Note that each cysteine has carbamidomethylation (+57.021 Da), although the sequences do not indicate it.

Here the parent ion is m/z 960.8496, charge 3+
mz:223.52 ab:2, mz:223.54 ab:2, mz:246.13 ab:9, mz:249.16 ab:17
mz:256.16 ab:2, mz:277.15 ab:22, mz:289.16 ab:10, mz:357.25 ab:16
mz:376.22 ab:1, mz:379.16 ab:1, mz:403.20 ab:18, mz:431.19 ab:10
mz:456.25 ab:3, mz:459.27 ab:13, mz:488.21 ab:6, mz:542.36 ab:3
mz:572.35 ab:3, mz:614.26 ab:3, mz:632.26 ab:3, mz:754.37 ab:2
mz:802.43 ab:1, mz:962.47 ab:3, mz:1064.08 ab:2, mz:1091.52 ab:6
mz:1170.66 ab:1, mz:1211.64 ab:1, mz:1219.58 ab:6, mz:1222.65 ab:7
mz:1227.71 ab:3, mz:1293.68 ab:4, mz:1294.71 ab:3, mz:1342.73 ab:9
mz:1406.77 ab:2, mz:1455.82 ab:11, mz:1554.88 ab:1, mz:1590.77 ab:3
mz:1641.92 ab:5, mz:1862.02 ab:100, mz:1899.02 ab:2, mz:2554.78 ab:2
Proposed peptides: {"IYVTNYIDGTVSVIDGNSNTVIGKPIK": "highly likely"}
Elemental formula: C129H210N32O42
Calculated mass: 2879.5280 Da
Error: -0.4 ppm
Protein match: 40-residue YVTN family beta-propeller repeat protein (NVIE_012200, A0A060HIV7)
Organism: Nitrososphaera viennensis
Fragment assignments:
357.25  y3
542.36  y5
1170.66  y11
1227.71  y12
1342.73  y13
1455.82  y14
1554.88  y15
1641.92  y16
1899.02  y19
1064.08  y21++
277.15  b2
376.22  b3
754.37  b6
1293.68  y25-H2O++
459.27  b4-H2O
249.16  a2
379.16  internal TNY

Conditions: Source species: Nitrososphaera viennensis EN76. Sample details: strain: EN76; material: cells; treatment: copper limitation (TETA chelator); time: 13 days; extract: TRIzol protein extract. Digestion protease: trypsin. Source instrument: Q Exactive Plus. These are deconvoluted peaks, so an ion of higher charge, the precursor included, can appear at its 1+ m/z.